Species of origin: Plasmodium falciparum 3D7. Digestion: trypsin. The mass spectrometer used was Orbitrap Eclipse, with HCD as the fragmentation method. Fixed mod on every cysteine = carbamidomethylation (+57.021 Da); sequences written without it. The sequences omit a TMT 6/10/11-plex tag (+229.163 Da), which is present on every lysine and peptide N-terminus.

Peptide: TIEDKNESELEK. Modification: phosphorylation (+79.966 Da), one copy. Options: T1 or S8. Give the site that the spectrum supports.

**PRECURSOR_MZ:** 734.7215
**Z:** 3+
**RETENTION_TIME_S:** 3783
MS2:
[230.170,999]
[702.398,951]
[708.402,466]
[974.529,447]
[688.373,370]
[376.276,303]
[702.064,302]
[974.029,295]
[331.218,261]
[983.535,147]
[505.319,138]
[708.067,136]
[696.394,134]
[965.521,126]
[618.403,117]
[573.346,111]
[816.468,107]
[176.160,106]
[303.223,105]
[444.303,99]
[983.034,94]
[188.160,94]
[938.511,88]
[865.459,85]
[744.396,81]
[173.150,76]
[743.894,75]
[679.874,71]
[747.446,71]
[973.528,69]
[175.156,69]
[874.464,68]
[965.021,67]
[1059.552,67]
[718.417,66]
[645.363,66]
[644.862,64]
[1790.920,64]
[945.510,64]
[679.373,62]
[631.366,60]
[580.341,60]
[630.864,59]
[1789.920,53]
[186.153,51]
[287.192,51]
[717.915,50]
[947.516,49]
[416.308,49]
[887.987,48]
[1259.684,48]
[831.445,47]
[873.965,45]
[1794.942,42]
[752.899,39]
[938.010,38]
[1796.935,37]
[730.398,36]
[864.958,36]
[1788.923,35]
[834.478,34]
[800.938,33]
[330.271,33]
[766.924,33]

The site turns out to be S8: TIEDKNES[Phospho]ELEK. Putting the modification on S8 matches b1 at 331.218, b3 at 573.346 and b4 at 688.373; putting it on T1 does not.

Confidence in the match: very strong
Peak assignments: [(230.17, "cleaved tag"), (303.22, "a1"), (331.22, "b1"), (376.28, "y1"), (416.31, "a2"), (444.30, "b2"), (505.32, "y2"), (573.35, "b3"), (580.34, "b6++"), (618.40, "y3"), (644.86, "b7++"), (645.36, "b7++ iso1"), (679.37, "b8-H3PO4++"), (679.87, "b8-H3PO4++ iso1"), (688.37, "b4"), (702.06, "p-H3PO4+++"), (743.89, "b9-H3PO4++"), (744.40, "b9-H3PO4++ iso1"), (747.45, "y4"), (816.47, "y5-H3PO4"), (864.96, "b11-H3PO4++"), (945.51, "y6-H3PO4"), (1059.55, "y7-H3PO4")]